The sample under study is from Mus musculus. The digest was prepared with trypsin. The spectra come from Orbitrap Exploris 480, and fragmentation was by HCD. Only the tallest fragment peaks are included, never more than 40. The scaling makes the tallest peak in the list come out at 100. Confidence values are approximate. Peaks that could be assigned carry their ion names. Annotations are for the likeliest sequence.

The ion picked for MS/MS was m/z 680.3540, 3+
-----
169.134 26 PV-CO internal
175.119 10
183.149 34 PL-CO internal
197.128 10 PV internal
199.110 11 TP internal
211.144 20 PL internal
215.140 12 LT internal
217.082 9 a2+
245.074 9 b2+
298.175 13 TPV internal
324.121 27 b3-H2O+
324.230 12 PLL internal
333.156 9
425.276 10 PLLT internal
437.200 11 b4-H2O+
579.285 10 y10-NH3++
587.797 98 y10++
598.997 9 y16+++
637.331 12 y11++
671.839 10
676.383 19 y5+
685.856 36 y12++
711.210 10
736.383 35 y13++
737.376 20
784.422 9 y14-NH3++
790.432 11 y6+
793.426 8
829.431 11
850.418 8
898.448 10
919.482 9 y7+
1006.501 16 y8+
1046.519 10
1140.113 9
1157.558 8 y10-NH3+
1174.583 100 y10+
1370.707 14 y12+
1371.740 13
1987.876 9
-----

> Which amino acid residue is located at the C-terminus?
K, that is, lysine.

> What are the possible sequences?
EDPLLTPVPASENPFREK (secure)